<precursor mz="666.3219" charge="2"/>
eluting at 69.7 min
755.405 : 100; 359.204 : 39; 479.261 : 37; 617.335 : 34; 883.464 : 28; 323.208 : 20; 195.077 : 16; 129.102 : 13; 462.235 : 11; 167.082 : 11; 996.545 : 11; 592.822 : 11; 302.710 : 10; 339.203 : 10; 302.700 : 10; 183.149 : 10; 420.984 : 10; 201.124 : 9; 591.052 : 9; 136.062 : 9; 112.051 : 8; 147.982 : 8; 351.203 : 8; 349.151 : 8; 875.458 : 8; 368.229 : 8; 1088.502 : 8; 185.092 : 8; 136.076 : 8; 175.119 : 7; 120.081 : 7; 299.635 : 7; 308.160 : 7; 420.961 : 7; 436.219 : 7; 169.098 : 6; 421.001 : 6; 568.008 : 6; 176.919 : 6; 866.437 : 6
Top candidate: AS(+79.97)PIQPALDPSR (probable)
Mods: phosphorylation on S2
Theoretical neutral mass: 1330.6282 Da
Precursor error: +0.8 ppm
Precursor neutral mass: 1330.629 Da
Residues the ladder does not order: A1-P3, P6-D9, P10-S11
Peaks accounted for:
755.405 : 100 [y7]; 359.204 : 39 [y3]; 479.261 : 37 [b5-H3PO4]; 617.335 : 34 [precursor-H3PO4²⁺]; 883.464 : 28 [y8]; 323.208 : 20 [?]; 195.077 : 16 [?]; 129.102 : 13 [?]; 462.235 : 11 [?]; 167.082 : 11 [int(PS-H2O)]; 996.545 : 11 [y9]; 592.822 : 11 [?]; 302.710 : 10 [?]; 339.203 : 10 [int(PIQ)]; 302.700 : 10 [?]; 183.149 : 10 [?]; 420.984 : 10 [?]; 201.124 : 9 [?]; 591.052 : 9 [?]; 136.062 : 9 [?]; 112.051 : 8 [?]; 147.982 : 8 [?]; 351.203 : 8 [b4-H3PO4]; 349.151 : 8 [?]; 875.458 : 8 [b9-H3PO4]; 368.229 : 8 [?]; 1088.502 : 8 [?]; 185.092 : 8 [int(PS)]; 136.076 : 8 [?]; 175.119 : 7 [y1]; 120.081 : 7 [?]; 299.635 : 7 [?]; 308.160 : 7 [?]; 420.961 : 7 [?]; 436.219 : 7 [?]; 169.098 : 6 [int(PA)]; 421.001 : 6 [?]; 568.008 : 6 [?]; 176.919 : 6 [?]; 866.437 : 6 [y8-NH3]

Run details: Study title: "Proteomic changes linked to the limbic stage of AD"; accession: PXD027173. Sample origin: Homo sapiens. Sample conditions: material: brain tissue, hippocampal formation; clinical group: Alzheimer's disease (Braak stage III-IV); extract: Fe(III)-IMAC phosphopeptide enrichment. The proteins had been digested by trypsin. Fragmentation was carried out by HCD, with Q Exactive HF as the instrument.